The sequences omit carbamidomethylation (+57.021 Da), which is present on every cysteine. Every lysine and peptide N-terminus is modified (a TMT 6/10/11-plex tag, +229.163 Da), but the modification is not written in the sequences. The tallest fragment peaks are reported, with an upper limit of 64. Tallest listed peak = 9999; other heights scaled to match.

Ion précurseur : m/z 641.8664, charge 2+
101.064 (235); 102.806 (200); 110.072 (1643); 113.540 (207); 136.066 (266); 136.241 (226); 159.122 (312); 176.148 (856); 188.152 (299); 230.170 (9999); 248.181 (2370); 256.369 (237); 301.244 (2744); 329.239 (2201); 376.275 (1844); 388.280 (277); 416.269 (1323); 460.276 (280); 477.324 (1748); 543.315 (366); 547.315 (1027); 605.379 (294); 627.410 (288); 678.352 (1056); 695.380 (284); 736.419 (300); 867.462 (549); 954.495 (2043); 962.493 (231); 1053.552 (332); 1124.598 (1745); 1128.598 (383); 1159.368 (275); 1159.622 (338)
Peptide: VSMMQTK - high
Mods: only the fixed ones | Explained intensity: 69% | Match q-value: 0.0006 | Source protein: Heparin cofactor 2 (SERPIND1, P05546) | Location: 323-329 | Organism: Homo sapiens | Observed mass: 1281.718 Da
What each peak is: cleaved tag 230.17, a1 301.24, b1 329.24, y1 376.28, a2 388.28, b2 416.27, y2 477.32, b3 547.32, y3 605.38, b4 678.35, y4 736.42, y5 867.46, y6 954.50

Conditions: Taxon: Homo sapiens. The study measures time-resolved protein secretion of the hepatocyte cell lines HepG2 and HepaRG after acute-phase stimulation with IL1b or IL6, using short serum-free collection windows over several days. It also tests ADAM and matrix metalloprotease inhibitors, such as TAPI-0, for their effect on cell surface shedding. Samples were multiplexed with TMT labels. The sample: material: secretome (cell culture supernatant). Proteins were proteolysed with trypsin. Acquired on Q Exactive.